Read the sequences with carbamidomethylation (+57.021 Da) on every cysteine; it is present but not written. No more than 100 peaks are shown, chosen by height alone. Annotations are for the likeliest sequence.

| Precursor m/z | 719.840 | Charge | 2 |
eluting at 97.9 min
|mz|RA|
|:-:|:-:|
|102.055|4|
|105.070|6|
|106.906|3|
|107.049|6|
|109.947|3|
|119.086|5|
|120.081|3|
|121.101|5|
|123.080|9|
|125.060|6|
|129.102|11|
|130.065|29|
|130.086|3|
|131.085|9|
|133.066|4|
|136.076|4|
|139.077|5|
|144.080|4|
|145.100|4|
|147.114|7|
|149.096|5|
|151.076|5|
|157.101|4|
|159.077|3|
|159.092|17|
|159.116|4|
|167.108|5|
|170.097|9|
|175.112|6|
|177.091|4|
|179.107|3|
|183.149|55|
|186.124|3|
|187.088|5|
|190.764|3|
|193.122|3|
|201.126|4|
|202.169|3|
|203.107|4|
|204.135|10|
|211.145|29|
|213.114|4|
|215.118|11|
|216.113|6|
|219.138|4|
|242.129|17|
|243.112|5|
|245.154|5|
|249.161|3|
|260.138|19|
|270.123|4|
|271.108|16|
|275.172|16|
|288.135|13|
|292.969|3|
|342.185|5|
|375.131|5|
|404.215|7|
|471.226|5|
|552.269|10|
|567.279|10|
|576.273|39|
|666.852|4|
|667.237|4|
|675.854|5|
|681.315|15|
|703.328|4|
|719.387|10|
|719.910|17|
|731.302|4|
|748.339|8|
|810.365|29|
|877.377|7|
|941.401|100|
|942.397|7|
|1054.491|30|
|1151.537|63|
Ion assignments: 147.114: y1, 204.135: y2, 275.172: y3, 404.215: y4, 567.279: y5, 681.315: y6, 810.365: y7, 941.401: y8, 1054.491: y9, 1151.537: y10, 576.273: y10(2+), 288.135: b2, 129.102: y1-18, 130.086: y1-17, 186.124: y2-18, 270.123: b2-18, 260.138: a2, 183.149: PI-28 internal, 211.145: PI internal, 342.185: PIM internal, 375.131: MEN internal, 471.226: PIME internal, 748.339: PIMENY internal, 102.055: immonium E, 136.076: immonium Y, 159.092: immonium W, 942.397: y8 M+1
Sequence: WTPIMENYEAGK
Estimated probability: 99%
Elemental formula: C65H95N15O20S
Theoretical neutral mass: 1437.6599 Da
Bonds covered: 10 of 11
Observed mass: 1437.665 Da
Order not shown by the fragments: W1-T2

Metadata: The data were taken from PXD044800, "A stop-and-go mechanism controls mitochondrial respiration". This one is from Saccharomyces cerevisiae. Sample details: material: mitochondria. Cleaved with trypsin. Spectra were acquired on Orbitrap Exploris 480.